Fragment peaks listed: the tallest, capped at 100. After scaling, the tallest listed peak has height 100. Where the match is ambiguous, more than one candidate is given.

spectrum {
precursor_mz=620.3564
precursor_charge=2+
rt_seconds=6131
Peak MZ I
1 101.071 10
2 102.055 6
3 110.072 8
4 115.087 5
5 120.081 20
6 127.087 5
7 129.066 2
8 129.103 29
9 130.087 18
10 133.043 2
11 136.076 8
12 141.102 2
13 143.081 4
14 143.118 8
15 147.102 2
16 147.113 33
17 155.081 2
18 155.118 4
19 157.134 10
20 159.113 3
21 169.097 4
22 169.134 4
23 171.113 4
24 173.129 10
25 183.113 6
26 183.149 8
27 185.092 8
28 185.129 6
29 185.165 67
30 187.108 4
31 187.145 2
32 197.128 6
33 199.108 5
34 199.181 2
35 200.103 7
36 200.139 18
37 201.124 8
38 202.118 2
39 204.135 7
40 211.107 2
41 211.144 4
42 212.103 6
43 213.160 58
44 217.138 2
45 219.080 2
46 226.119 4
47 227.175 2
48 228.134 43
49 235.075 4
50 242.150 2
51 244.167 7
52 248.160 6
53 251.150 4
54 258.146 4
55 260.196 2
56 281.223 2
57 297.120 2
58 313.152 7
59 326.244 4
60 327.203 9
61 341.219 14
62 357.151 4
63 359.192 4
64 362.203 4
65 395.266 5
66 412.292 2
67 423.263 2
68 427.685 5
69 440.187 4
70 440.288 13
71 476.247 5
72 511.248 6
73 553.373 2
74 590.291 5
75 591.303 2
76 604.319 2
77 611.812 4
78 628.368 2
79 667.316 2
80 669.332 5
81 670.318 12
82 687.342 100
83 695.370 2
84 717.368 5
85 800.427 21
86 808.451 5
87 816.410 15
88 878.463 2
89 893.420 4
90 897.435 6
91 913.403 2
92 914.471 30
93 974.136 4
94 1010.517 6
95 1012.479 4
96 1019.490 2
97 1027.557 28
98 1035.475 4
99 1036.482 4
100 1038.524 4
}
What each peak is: 687.34 [y6] | 185.17 [a2] | 213.16 [b2] | 228.13 [int IN] | 147.11 [y1] | 914.47 [y8] | 129.10 [y1-H2O] | 1027.56 [y9] | 800.43 [y7] | 130.09 [y1-NH3] | 200.14 [int IN-CO] | 341.22 [int INL] | 440.29 [b4] | 670.32 [y6-NH3] | 327.20 [int VIN] | 183.15 [int LP-CO] | 897.44 [y8-NH3] | 248.16 [y2] | 212.10 [int PN] | 476.25 [y4] | 590.29 [y5] | 669.33 [y6-H2O] | 326.24 [b3] | 211.14 [int LP] | 440.19 [int PNNN] | 362.20 [y3] | 553.37 [b5] | 412.29 [a4] | 423.26 [b4-NH3]
Interpretation: LVINLPNNNTK
Confidence: 99%
Modifications: none; Precursor error: -0.0 ppm; Share of listed intensity explained: 63%; From protein: Carbamoyl-phosphate synthase [ammonia], mitochondrial (CPS1, P31327); Position in protein: 1434-1444

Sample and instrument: Sample species: Homo sapiens. Experimental condition: method: Q Exactive, LC-MS/MS. Fragmentation | HCD.